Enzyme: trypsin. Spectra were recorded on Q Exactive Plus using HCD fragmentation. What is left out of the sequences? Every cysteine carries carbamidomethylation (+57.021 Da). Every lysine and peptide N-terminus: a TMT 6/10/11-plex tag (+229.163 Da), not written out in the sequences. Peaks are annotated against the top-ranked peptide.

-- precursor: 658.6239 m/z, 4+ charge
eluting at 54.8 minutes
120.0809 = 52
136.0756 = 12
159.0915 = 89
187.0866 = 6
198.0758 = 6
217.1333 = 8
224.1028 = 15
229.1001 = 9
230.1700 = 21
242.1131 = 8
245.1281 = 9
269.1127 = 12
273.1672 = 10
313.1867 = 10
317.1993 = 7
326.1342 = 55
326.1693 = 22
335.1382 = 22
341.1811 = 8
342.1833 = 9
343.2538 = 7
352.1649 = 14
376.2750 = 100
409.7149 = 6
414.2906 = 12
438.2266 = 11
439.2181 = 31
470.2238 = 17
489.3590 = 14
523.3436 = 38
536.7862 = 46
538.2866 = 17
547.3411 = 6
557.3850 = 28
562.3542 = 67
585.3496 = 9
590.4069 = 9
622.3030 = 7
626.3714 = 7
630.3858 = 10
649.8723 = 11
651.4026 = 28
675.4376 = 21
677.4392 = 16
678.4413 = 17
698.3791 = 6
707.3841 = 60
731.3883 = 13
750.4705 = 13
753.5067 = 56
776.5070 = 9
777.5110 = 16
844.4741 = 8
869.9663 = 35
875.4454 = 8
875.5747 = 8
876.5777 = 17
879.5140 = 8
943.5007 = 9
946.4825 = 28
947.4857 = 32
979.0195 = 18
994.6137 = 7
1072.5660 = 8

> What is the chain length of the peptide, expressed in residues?
17 residues.

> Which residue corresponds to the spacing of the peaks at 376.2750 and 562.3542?
The difference is 186.0792, which corresponds to tryptophan (W), residue mass 186.0793.

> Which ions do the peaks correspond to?
- y1 +K, 376.2750
- y2 +W, 562.3542
- y3 +L, 675.4376
- b1 +I, 343.2538
- b2 +A, 414.2906
- b4 +PD, 626.3714
- b7++ +EGK, 585.3496
- b8++ +E, 649.8723
- b9++ +D, 707.3841
- b12++ +PLD, 869.9663
- b13++ +F, 943.5007
- b14++ +A, 979.0195
- y2-NH3++, 273.1672
- b9-H2O++, 698.3791
- int DPL, 326.1693
- imm(F), 120.0809
- imm(W), 159.0915
- intact tag, 230.1700

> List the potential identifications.
  IAPDEGKEDPLDFALWK	very strong, 99%
Probable second peptide in the scan: LTIPVPSGVEVQFK (3+), giving y2 523.3436, b3 557.3850, y3 651.4026, y4 750.4705, b5 753.5067, y5 879.5140, b8 994.6137